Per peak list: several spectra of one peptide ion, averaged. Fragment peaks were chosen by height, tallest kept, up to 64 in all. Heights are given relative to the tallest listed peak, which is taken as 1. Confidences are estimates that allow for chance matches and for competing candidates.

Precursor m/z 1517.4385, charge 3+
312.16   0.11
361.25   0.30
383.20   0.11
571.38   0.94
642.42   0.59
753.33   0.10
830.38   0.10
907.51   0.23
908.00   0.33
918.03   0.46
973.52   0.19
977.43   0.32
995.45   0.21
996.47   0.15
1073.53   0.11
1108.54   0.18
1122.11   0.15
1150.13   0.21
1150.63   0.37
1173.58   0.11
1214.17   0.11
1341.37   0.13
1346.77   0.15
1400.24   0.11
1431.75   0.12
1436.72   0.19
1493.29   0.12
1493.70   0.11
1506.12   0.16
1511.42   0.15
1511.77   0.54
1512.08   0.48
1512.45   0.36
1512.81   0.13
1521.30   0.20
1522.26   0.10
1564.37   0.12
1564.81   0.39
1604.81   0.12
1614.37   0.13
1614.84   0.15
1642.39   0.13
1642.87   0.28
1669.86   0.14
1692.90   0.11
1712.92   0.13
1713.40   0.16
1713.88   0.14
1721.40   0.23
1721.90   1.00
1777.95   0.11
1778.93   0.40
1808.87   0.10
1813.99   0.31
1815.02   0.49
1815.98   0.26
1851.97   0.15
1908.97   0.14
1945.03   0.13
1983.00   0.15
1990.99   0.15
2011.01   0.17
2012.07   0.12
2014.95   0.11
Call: ELSAEGFNFIGTGVSGGEEGALKGPSIMPGGQ[Deamidated]KEAYELVAPILTK (prob. 0.90)
Calculated monoisotopic mass: 4549.2938 Da
Share of listed intensity explained: 60%
Source protein: 6-phosphogluconate dehydrogenase, decarboxylating (gnd, P00350)
Location: 114-158
Organism: Escherichia coli
Residues the ladder does not order: E1-E5, G6-F7, G11-T12, G16-K23, P25-I27, P29-K33, E34-V39, P41-I42, L43-K45
Fragment matches:
b3-H2O	312.16
y3	361.25
b4-H2O	383.20
y5	571.38
y6	642.42
b8-H2O	830.38
y17²⁺	908.00
y18²⁺	973.52
b9-H2O	977.43
b9	995.45
b9+i	996.47
b10	1108.54
y21²⁺	1122.11
y22²⁺	1150.63
y12	1346.77
b30-H2O²⁺	1436.72
precursor-H2O³⁺	1511.42
precursor-NH3³⁺	1511.77
y30-NH3²⁺	1512.81
y30²⁺	1521.30
y31²⁺	1564.81
y32²⁺	1614.37
y32²⁺+i	1614.84
y33²⁺	1642.87
y35-H2O²⁺	1712.92
y35-NH3²⁺	1713.40
y35-NH3²⁺+i	1713.88
y35²⁺	1721.90
y17	1815.02
y37²⁺	1851.97
y38²⁺	1908.97
y40²⁺	2011.01

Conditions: This sample is of Escherichia coli origin. The peptide ions were fragmented by HCD.